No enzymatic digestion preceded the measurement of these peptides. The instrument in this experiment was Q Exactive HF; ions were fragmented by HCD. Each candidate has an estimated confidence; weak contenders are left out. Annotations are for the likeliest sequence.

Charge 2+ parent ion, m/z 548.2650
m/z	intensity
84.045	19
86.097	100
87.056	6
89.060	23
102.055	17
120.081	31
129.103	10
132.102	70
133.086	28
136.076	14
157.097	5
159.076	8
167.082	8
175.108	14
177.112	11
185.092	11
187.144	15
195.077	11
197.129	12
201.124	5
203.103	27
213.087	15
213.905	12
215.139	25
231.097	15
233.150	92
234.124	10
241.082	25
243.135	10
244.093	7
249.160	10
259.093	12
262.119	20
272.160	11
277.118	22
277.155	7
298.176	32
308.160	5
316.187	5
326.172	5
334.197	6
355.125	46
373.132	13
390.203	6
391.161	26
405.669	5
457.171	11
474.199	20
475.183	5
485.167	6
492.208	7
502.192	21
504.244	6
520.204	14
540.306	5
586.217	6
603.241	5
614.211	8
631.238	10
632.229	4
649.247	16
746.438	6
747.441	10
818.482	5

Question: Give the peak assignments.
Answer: y1 = 132.102; y2 = 233.150; y3 = 334.197; b2 = 259.093; b3 = 373.132; b4 = 520.204; b5 = 649.247; y2-H2O = 215.139; y3-H2O = 316.187; b2-H2O = 241.082; b3-H2O = 355.125; b4-H2O = 502.192; b5-H2O = 631.238; a1 = 102.055; a2 = 231.097; a4 = 492.208; int TT-CO = 175.108; int TT-H2O = 185.092; int TT = 203.103; int NF-CO = 234.124; int EI = 243.135; int EN = 244.093; int NF = 262.119; int FE = 277.118; int FEI = 390.203; int ENF = 391.161; int NFEI = 504.244; imm(E-H2O) = 84.045; imm(L/I) = 86.097; imm(N) = 87.056; imm(F) = 120.081

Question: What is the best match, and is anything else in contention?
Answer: EENFEITTL
Conf.: 99%
Runners-up: none in contention

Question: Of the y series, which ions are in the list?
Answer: y1, y2 and y3.